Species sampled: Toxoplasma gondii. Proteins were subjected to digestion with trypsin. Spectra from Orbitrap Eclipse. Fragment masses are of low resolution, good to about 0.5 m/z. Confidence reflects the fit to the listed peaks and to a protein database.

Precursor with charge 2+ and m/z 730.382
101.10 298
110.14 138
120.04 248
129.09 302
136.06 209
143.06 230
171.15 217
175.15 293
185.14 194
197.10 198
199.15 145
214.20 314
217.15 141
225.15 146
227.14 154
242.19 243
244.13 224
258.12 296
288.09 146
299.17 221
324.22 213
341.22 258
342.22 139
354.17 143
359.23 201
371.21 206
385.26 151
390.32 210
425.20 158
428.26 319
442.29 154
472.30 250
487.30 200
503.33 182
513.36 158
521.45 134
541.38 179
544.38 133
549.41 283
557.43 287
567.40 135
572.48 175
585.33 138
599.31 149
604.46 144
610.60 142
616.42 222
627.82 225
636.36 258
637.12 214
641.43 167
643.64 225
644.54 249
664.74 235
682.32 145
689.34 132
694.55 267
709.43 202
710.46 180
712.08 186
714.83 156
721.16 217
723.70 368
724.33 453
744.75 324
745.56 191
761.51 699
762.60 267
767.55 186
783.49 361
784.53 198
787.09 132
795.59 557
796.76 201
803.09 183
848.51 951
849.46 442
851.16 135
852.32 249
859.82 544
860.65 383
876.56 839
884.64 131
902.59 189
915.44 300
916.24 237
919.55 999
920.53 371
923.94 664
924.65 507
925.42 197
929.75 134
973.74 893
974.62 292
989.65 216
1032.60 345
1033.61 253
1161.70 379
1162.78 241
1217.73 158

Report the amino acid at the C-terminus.
Arginine [R].

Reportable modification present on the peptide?
Modifications to report: none.

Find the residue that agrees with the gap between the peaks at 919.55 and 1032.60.
Gap of 113.05 observed, consistent with residue mass 113.08 for leucine or isoleucine (L/I).

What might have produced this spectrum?
  AVQELASPDNFLR: 0.99

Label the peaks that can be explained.
120.04	F immonium
171.15	b2
175.15	y1
299.17	b3
428.26	b4
513.36	a5
541.38	b5
549.41	y4
761.51	y6
762.60	y6 iso1
848.51	y7
849.46	y7 iso1
919.55	y8
920.53	y8 iso1
1032.60	y9
1033.61	y9 iso1
1161.70	y10
1162.78	y10 iso1

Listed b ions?
b2, b3, b4 and b5.

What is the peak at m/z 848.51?
m/z: 848.51 | Ion: y7 | Description: the last 7 residues (SPDNFLR), charge 1+